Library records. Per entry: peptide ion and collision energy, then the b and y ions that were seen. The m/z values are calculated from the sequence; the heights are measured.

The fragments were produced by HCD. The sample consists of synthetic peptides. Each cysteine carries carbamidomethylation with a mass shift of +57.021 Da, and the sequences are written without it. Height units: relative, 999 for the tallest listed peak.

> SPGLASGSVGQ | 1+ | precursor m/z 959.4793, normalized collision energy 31
147.076 240 y1+
185.092 190 b2+
204.098 450 y2+
242.114 579 b3+
303.166 370 y3+
355.198 519 b4+
390.198 90 y4+
426.235 999 b5+
447.220 120 y5+
513.267 310 b6+
534.252 490 y6+
570.288 380 b7+
605.289 350 y7+
657.320 430 b8+
756.389 460 b9+
775.394 60 y9+
813.410 180 b10+
872.447 290 y10+

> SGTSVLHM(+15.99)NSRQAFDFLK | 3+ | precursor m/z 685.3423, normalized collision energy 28
147.113 599 y1+
246.108 200 b3+
260.197 200 y2+
407.265 300 y3+
545.293 200 b6+
686.838 200 y11++
755.367 999 y12++
811.909 999 y13++
824.381 699 b15++
861.443 300 y14++
897.915 599 b16++
904.959 300 y15++
954.457 300 b17++
955.483 300 y16++

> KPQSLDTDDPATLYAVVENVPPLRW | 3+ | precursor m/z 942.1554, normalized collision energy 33
205.097 30 y1+
226.155 10 b2+
334.698 20 y5++
354.214 20 b3+
361.198 330 y2+
500.733 10 b9++
549.259 40 b10++
554.330 30 b5+
571.335 80 y4+
584.778 50 b11++
635.302 120 b12++
668.388 999 y5+
691.844 110 b13++
767.456 70 y6+
770.404 20 b7+
773.375 100 b14++
808.894 150 b15++
858.428 50 b16++
881.499 120 y7+
885.431 40 b8+
1000.458 150 b9+
1010.542 140 y8+
1079.039 40 b20++
1109.610 120 y9+
1168.548 30 b11+
1208.679 60 y10+
1269.596 40 b12+
1279.716 40 y11+
1382.680 30 b13+
1442.779 20 y12+

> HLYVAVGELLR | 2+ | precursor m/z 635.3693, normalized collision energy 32
175.119 50 y1+
251.150 649 b2+
401.287 30 y3+
414.214 130 b3+
513.282 60 b4+
584.319 40 b5+
587.351 90 y5+
683.388 20 b6+
686.420 80 y6+
757.457 240 y7+
856.525 270 y8+
869.452 10 b8+
1019.588 999 y9+
1132.672 240 y10+

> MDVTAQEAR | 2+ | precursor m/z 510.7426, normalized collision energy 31
175.119 70 y1+
246.156 140 y2+
247.075 709 b2+
338.175 20 y6++
346.143 120 b3+
375.199 70 y3+
447.191 30 b4+
503.257 200 y4+
574.294 519 y5+
675.342 999 y6+
774.410 490 y7+
889.437 480 y8+

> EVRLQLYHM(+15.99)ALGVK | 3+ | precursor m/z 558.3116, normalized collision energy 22
147.113 817 y1+
370.227 91 b6++
386.213 636 y7++
467.744 182 y8++
487.324 182 y5+
520.288 545 b8++
524.286 182 y9++
588.316 182 y10++
593.805 182 b9++
626.362 182 b5+
629.324 182 b10++
634.359 454 y6+
644.858 91 y11++
685.866 273 b11++
714.377 909 b12++
739.446 545 b6+
763.911 999 b13++
771.418 545 y7+
902.509 273 b7+

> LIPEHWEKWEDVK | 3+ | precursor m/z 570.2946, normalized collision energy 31
147.113 120 y1+
227.175 140 b2+
246.181 350 y2+
361.208 40 y3+
490.251 50 y4+
560.277 20 y8++
628.807 300 y9++
676.330 60 y5+
693.328 80 y10++
732.351 10 b11++
741.854 999 y11++
798.396 20 y12++
804.425 40 y6+
933.468 50 y7+
1119.547 80 y8+
1256.606 30 y9+

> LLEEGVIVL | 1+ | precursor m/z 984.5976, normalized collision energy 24
356.218 30 b3+
485.261 50 b4+
500.344 20 y5+
542.282 70 b5+
629.387 60 y6+
641.350 839 b6+
754.435 999 b7+
758.429 50 y7+
853.503 849 b8+

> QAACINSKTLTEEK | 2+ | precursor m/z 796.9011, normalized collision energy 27
147.113 250 y1+
200.103 400 b2+
271.140 380 b3+
276.155 569 y2+
405.198 210 y3+
431.171 220 b4+
506.246 370 y4+
544.255 60 b5+
619.330 170 y5+
658.298 50 b6+
661.835 320 y11++
697.353 999 y12++
720.377 370 y6+
723.848 220 b13++
732.872 470 y13++
848.472 90 y7+
935.504 420 y8+
1049.547 949 y9+
1087.556 60 b10+
1162.631 500 y10+
1188.604 60 b11+
1317.647 70 b12+
1322.662 420 y11+
1393.699 430 y12+

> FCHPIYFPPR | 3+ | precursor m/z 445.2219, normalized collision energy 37
175.119 679 y1+
185.116 130 y3++
272.172 400 y2+
308.106 40 b2+
369.224 999 y3+
445.165 599 b3+
516.293 440 y4+
542.218 70 b4+
655.302 210 b5+
679.356 410 y5+
792.440 70 y6+
818.365 50 b6+
889.493 340 y7+

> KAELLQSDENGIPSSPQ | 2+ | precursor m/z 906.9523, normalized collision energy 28
147.076 130 y1+
244.129 759 y2+
331.161 210 y3+
418.193 20 y4+
442.266 20 b4+
515.246 999 y5+
593.291 40 b11++
628.330 20 y6+
683.409 40 b6+
833.918 50 b16++
885.468 60 b8+
1128.553 40 b10+
1185.575 60 b11+
1298.659 579 b12+
1569.776 40 b15+

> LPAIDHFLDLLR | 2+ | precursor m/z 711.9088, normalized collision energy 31
175.119 180 y1+
211.144 110 b2+
282.181 220 b3+
288.203 50 y2+
395.265 50 b4+
401.287 180 y3+
457.266 90 y7++
510.292 70 b5+
514.780 50 y8++
516.314 30 y4+
571.322 150 y9++
606.840 210 y10++
629.398 80 y5+
647.351 40 b6+
655.367 999 y11++
776.466 160 y6+
794.420 40 b7+
913.525 230 y7+
1022.531 70 b9+
1028.552 250 y8+
1141.636 110 y9+
1212.674 160 y10+
1248.699 40 b11+
1309.726 40 y11+

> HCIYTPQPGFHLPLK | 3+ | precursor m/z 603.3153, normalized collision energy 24
147.113 60 y1+
287.626 10 b4++
298.097 90 b2+
304.200 30 y5++
338.150 40 b5++
357.250 110 y3+
377.734 20 y6++
386.676 40 b6++
411.181 70 b3+
450.705 50 b7++
454.771 779 y8++
470.334 40 y4+
499.232 20 b8++
567.327 170 y10++
574.244 120 b4+
607.393 40 y5+
617.851 40 y11++
669.806 80 b11++
675.292 669 b5+
699.382 40 y12++
726.348 100 b12++
754.461 50 y6+
755.924 40 y13++
772.345 20 b6+
811.482 100 y7+
831.417 90 b14++
835.940 80 y14++
900.403 260 b7+
908.535 999 y8+
1036.594 10 y9+
1133.647 40 y10+

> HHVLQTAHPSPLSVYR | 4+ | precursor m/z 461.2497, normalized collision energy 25
175.119 40 y1+
219.129 30 y3++
244.142 40 b4++
262.645 40 y4++
263.145 10 b7+++
275.125 100 b2+
308.172 90 b5++
338.182 310 y2+
358.696 10 b6++
367.713 130 y6++
370.193 200 b10+++
374.194 140 b3+
394.214 20 b7++
402.544 30 b11+++
437.251 240 y3+
459.756 60 y8++
462.744 120 b8++
469.249 30 b13+++
487.278 90 b4+
524.283 999 y4+
528.285 20 y9++
554.786 879 b10++
603.312 40 b11++
614.328 100 y11++
615.336 30 b5+
637.367 80 y5+
659.854 240 b12++
678.357 80 y12++
703.370 70 b13++
734.420 130 y6+
787.421 40 b7+
821.452 10 y7+
918.504 60 y8+
924.480 20 b8+